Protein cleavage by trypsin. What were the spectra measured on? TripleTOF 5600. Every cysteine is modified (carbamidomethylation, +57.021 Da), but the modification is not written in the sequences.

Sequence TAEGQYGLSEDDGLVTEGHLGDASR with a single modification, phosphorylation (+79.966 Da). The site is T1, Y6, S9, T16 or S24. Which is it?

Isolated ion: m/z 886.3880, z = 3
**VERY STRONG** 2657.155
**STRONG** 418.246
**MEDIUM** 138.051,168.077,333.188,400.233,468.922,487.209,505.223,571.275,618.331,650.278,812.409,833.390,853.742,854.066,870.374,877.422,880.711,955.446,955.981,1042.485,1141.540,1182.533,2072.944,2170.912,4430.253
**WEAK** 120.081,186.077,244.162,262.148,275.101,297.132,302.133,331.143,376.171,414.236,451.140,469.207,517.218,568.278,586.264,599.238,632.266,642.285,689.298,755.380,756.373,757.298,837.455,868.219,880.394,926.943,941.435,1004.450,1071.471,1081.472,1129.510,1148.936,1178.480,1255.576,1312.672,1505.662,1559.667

A fit to b6 at 650.278 and y19++ at 1004.450 is obtained with S9 and not with Y6. There is a fit between y11++ at 571.275, y10 at 1042.485 and y11 at 1141.540 and S9, and none between y11++ at 571.275, y10 at 1042.485 and y11 at 1141.540 and T16. b5 at 487.209, b6 at 650.278 and y20 at 2170.912 can be explained by S9 but not by T1. S9 is the modified position, so the peptide reads TAEGQYGLS[+79.9663]EDDGLVTEGHLGDASR.

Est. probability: 99%
Peak assignments:
- 262.148: y2
- 302.133: b3
- 333.188: y3
- 469.207: b5-H2O
- 487.209: b5
- 571.275: y11++
- 618.331: y6
- 632.266: b6-H2O
- 650.278: b6
- 689.298: b7-H2O
- 755.380: y7
- 812.409: y8
- 880.394: p-H2O+++
- 880.711: p-NH3+++
- 926.943: y18-H3PO4++
- 941.435: y9
- 955.446: y19-H3PO4++
- 1004.450: y19++
- 1042.485: y10
- 1129.510: y22-H3PO4++
- 1141.540: y11
- 2072.944: y20-H3PO4
- 2170.912: y20